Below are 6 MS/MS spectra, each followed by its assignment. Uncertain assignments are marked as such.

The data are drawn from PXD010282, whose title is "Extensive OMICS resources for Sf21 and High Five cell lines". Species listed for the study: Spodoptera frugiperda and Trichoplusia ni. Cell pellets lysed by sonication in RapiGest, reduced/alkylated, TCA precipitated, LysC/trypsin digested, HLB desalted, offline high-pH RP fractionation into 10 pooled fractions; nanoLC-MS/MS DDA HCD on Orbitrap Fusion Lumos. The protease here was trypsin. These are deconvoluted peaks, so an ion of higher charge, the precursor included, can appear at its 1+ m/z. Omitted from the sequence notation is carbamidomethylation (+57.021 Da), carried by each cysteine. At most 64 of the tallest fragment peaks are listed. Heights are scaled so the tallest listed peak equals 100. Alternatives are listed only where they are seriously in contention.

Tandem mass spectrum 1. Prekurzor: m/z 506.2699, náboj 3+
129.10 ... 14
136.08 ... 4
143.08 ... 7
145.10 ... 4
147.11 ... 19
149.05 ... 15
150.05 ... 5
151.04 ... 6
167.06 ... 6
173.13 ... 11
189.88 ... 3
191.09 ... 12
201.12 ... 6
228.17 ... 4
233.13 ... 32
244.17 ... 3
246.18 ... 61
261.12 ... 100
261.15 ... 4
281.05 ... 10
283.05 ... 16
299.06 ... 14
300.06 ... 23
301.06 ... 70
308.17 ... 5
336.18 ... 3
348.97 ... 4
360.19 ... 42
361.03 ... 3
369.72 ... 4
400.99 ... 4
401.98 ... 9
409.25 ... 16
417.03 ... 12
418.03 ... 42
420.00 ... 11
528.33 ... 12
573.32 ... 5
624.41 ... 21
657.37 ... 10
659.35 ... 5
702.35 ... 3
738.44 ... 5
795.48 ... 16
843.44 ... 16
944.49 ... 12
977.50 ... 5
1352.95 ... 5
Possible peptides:
* LSTASLTN(+0.98)AEGARPK: 85%
* other: 15%
Molecular formula: C63H109N19O24; Neutral mass: 1515.788 Da
Fragment ions:
129.10 ... 14 y1-H2O
136.08 ... 4 ?
143.08 ... 7 ?
145.10 ... 4 ?
147.11 ... 19 y1
149.05 ... 15 ?
150.05 ... 5 ?
151.04 ... 6 ?
167.06 ... 6 ?
173.13 ... 11 a2
189.88 ... 3 ?
191.09 ... 12 ?
201.12 ... 6 b2
228.17 ... 4 ?
233.13 ... 32 ?
244.17 ... 3 y2
246.18 ... 61 ?
261.12 ... 100 ?
261.15 ... 4 ?
281.05 ... 10 ?
283.05 ... 16 ?
299.06 ... 14 ?
300.06 ... 23 ?
301.06 ... 70 ?
308.17 ... 5 ?
336.18 ... 3 ?
348.97 ... 4 ?
360.19 ... 42 ?
361.03 ... 3 ?
369.72 ... 4 ?
400.99 ... 4 ?
401.98 ... 9 ?
409.25 ... 16 ?
417.03 ... 12 ?
418.03 ... 42 ?
420.00 ... 11 ?
528.33 ... 12 y5
573.32 ... 5 b6
624.41 ... 21 ?
657.37 ... 10 y6
659.35 ... 5 ?
702.35 ... 3 y14²⁺
738.44 ... 5 ?
795.48 ... 16 ?
843.44 ... 16 y8
944.49 ... 12 y9
977.50 ... 5 ?
1352.95 ... 5 ?

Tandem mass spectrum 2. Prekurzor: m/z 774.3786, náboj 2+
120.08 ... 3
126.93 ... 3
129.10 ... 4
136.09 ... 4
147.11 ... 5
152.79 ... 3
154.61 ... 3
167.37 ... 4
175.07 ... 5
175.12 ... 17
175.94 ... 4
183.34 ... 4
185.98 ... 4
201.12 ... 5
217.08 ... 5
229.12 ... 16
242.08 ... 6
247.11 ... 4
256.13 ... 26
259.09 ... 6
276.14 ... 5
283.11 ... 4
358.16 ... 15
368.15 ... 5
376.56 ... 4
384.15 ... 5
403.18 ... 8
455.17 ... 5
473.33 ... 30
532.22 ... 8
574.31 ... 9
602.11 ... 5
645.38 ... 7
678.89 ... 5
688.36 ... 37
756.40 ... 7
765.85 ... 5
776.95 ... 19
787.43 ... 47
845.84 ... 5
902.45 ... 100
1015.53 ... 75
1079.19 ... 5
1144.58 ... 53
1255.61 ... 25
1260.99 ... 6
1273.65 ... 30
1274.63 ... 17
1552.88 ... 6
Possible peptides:
* SSVEEIDVNGGVWR at M+1: 99%
Molecular formula: C66H103N19O24; Protein match: methylated diphthine methylhydrolase (LOC113492194, A0A7E5VAP7); Position in protein: 324-337; Protein's organism: Trichoplusia ni; Neutral mass: 1546.743 Da (M+1 peak)
Fragment ions:
120.08 ... 3 ?
126.93 ... 3 ?
129.10 ... 4 ?
136.09 ... 4 ?
147.11 ... 5 ?
152.79 ... 3 ?
154.61 ... 3 ?
167.37 ... 4 ?
175.07 ... 5 b2
175.12 ... 17 y1
175.94 ... 4 ?
183.34 ... 4 ?
185.98 ... 4 ?
201.12 ... 5 ?
217.08 ... 5 ?
229.12 ... 16 internal-VE
242.08 ... 6 ?
247.11 ... 4 ?
256.13 ... 26 b3-H2O
259.09 ... 6 internal-EE
276.14 ... 5 ?
283.11 ... 4 ?
358.16 ... 15 internal-VEE
368.15 ... 5 ?
376.56 ... 4 ?
384.15 ... 5 ?
403.18 ... 8 b4
455.17 ... 5 ?
473.33 ... 30 ?
532.22 ... 8 b5
574.31 ... 9 y5
602.11 ... 5 ?
645.38 ... 7 ?
678.89 ... 5 ?
688.36 ... 37 y6
756.40 ... 7 ?
765.85 ... 5 ?
776.95 ... 19 ?
787.43 ... 47 y7
845.84 ... 5 ?
902.45 ... 100 y8
1015.53 ... 75 y9
1079.19 ... 5 ?
1144.58 ... 53 y10
1255.61 ... 25 y11-H2O
1260.99 ... 6 ?
1273.65 ... 30 ?
1274.63 ... 17 ?
1552.88 ... 6 ?

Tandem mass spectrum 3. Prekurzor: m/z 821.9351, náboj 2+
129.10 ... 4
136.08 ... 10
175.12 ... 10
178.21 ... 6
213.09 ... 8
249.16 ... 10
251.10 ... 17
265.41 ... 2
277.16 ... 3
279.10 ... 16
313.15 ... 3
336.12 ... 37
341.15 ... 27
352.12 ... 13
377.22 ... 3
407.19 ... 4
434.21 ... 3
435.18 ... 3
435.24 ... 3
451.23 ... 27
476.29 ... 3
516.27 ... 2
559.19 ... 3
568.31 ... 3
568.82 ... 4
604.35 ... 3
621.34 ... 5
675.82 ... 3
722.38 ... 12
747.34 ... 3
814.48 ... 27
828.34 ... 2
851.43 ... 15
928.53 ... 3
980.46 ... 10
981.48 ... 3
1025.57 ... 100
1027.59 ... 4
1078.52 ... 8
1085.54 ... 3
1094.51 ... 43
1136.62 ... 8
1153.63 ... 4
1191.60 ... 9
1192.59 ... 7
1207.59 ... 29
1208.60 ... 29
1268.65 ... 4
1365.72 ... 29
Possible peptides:
* LYPDQPNPLQVTTR at M+1: 99%
Molecular formula: C73H116N20O23; Neutral mass: 1641.856 Da (M+1 peak)
Fragment ions:
129.10 ... 4 ?
136.08 ... 10 imm Y
175.12 ... 10 y1
178.21 ... 6 ?
213.09 ... 8 ?
249.16 ... 10 a2
251.10 ... 17 ?
265.41 ... 2 ?
277.16 ... 3 b2
279.10 ... 16 ?
313.15 ... 3 ?
336.12 ... 37 ?
341.15 ... 27 internal-PDQ
352.12 ... 13 ?
377.22 ... 3 y3
407.19 ... 4 ?
434.21 ... 3 ?
435.18 ... 3 ?
435.24 ... 3 ?
451.23 ... 27 ?
476.29 ... 3 y4
516.27 ... 2 ?
559.19 ... 3 ?
568.31 ... 3 y10-H2O²⁺
568.82 ... 4 ?
604.35 ... 3 y5
621.34 ... 5 ?
675.82 ... 3 ?
722.38 ... 12 ?
747.34 ... 3 ?
814.48 ... 27 y7
828.34 ... 2 ?
851.43 ... 15 ?
928.53 ... 3 y8
980.46 ... 10 ?
981.48 ... 3 ?
1025.57 ... 100 y9
1027.59 ... 4 ?
1078.52 ... 8 ?
1085.54 ... 3 ?
1094.51 ... 43 ?
1136.62 ... 8 y10-NH3
1153.63 ... 4 y10
1191.60 ... 9 ?
1192.59 ... 7 ?
1207.59 ... 29 ?
1208.60 ... 29 ?
1268.65 ... 4 y11
1365.72 ... 29 y12

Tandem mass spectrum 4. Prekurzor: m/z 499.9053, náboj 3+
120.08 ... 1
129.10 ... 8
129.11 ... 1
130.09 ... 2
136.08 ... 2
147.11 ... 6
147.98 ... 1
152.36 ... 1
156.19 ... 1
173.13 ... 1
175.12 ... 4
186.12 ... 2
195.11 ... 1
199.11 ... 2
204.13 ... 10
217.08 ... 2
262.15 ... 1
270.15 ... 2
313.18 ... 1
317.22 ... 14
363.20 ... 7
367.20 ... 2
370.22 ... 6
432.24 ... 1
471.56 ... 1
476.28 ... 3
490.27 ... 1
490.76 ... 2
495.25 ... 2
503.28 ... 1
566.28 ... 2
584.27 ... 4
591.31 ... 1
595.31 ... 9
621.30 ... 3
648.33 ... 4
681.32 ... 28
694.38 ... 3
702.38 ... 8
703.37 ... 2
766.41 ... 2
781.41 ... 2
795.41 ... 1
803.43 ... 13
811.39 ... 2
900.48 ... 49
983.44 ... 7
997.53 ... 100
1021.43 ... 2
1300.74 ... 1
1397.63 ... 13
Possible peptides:
* VGNDKGDYGDITSR at M+1: 99%
Molecular formula: C61H97N19O25; Protein match: Polypeptide N-acetylgalactosaminyltransferase (LOC113498917, A0A7E5W2X7); Position in protein: 437-450; Protein's organism: Trichoplusia ni; Neutral mass: 1496.694 Da (M+1 peak)
Fragment ions:
120.08 ... 1 ?
129.10 ... 8 a2
129.11 ... 1 ?
130.09 ... 2 ?
136.08 ... 2 imm Y
147.11 ... 6 ?
147.98 ... 1 ?
152.36 ... 1 ?
156.19 ... 1 ?
173.13 ... 1 ?
175.12 ... 4 y1
186.12 ... 2 ?
195.11 ... 1 ?
199.11 ... 2 ?
204.13 ... 10 ?
217.08 ... 2 ?
262.15 ... 1 y2
270.15 ... 2 ?
313.18 ... 1 ?
317.22 ... 14 ?
363.20 ... 7 y3
367.20 ... 2 ?
370.22 ... 6 ?
432.24 ... 1 ?
471.56 ... 1 ?
476.28 ... 3 y4
490.27 ... 1 ?
490.76 ... 2 ?
495.25 ... 2 ?
503.28 ... 1 ?
566.28 ... 2 ?
584.27 ... 4 ?
591.31 ... 1 y5
595.31 ... 9 ?
621.30 ... 3 ?
648.33 ... 4 y6
681.32 ... 28 ?
694.38 ... 3 ?
702.38 ... 8 ?
703.37 ... 2 ?
766.41 ... 2 ?
781.41 ... 2 ?
795.41 ... 1 ?
803.43 ... 13 ?
811.39 ... 2 y7
900.48 ... 49 ?
983.44 ... 7 y9
997.53 ... 100 ?
1021.43 ... 2 b10
1300.74 ... 1 ?
1397.63 ... 13 y13

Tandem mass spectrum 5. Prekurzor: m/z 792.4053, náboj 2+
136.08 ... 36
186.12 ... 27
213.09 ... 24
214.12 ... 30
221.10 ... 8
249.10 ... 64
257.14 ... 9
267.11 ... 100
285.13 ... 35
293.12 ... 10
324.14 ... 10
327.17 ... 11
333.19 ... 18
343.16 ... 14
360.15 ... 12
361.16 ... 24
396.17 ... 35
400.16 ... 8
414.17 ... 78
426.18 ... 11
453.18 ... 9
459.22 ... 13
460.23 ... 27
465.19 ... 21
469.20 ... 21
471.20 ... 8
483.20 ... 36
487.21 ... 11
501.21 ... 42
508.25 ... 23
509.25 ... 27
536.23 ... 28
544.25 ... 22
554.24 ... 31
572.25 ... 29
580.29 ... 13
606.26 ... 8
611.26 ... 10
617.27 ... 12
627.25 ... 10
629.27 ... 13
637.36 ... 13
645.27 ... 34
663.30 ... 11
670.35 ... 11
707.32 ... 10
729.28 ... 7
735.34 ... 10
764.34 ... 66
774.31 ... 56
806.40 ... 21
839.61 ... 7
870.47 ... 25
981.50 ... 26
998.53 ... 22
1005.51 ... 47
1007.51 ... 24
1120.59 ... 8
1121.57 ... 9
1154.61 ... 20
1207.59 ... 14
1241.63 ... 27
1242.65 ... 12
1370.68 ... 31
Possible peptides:
* (+43.01)-AVESGVQSLSLGEHK: 75%
* other: 25%
Neutral mass: 1582.796 Da
Fragment ions:
136.08 ... 36 ?
186.12 ... 27 a2
213.09 ... 24 ?
214.12 ... 30 b2
221.10 ... 8 ?
249.10 ... 64 ?
257.14 ... 9 ?
267.11 ... 100 ?
285.13 ... 35 ?
293.12 ... 10 ?
324.14 ... 10 ?
327.17 ... 11 ?
333.19 ... 18 ?
343.16 ... 14 b3
360.15 ... 12 ?
361.16 ... 24 ?
396.17 ... 35 ?
400.16 ... 8 ?
414.17 ... 78 ?
426.18 ... 11 ?
453.18 ... 9 ?
459.22 ... 13 a5
460.23 ... 27 ?
465.19 ... 21 ?
469.20 ... 21 b5-H2O
471.20 ... 8 ?
483.20 ... 36 ?
487.21 ... 11 b5
501.21 ... 42 ?
508.25 ... 23 ?
509.25 ... 27 ?
536.23 ... 28 ?
544.25 ... 22 ?
554.24 ... 31 ?
572.25 ... 29 ?
580.29 ... 13 ?
606.26 ... 8 ?
611.26 ... 10 ?
617.27 ... 12 ?
627.25 ... 10 ?
629.27 ... 13 ?
637.36 ... 13 ?
645.27 ... 34 ?
663.30 ... 11 ?
670.35 ... 11 y6
707.32 ... 10 ?
729.28 ... 7 ?
735.34 ... 10 ?
764.34 ... 66 ?
774.31 ... 56 ?
806.40 ... 21 ?
839.61 ... 7 ?
870.47 ... 25 y8
981.50 ... 26 y9-NH3
998.53 ... 22 y9
1005.51 ... 47 ?
1007.51 ... 24 ?
1120.59 ... 8 ?
1121.57 ... 9 ?
1154.61 ... 20 y11
1207.59 ... 14 ?
1241.63 ... 27 y12
1242.65 ... 12 ?
1370.68 ... 31 y13

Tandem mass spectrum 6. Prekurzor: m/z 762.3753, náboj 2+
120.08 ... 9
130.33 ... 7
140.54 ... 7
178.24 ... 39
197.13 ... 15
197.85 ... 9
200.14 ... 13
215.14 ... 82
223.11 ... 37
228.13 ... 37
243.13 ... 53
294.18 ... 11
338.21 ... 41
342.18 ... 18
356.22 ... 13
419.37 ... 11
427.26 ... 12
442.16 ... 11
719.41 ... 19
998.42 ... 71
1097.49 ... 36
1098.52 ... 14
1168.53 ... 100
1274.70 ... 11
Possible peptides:
* ELIAVCN(+0.98)DNSLFK: 45%
* ELIAVCNDN(+0.98)SLFK: 45%
* other: 10%
These differ only in where the modification sits.
Neutral mass: 1522.736 Da
Fragment ions (first sequence):
120.08 ... 9 imm F
130.33 ... 7 ?
140.54 ... 7 ?
178.24 ... 39 ?
197.13 ... 15 ?
197.85 ... 9 ?
200.14 ... 13 ?
215.14 ... 82 a2
223.11 ... 37 ?
228.13 ... 37 ?
243.13 ... 53 b2
294.18 ... 11 y2
338.21 ... 41 b3-H2O
342.18 ... 18 ?
356.22 ... 13 b3
419.37 ... 11 ?
427.26 ... 12 ?
442.16 ... 11 ?
719.41 ... 19 ?
998.42 ... 71 y8
1097.49 ... 36 y9
1098.52 ... 14 ?
1168.53 ... 100 y10
1274.70 ... 11 ?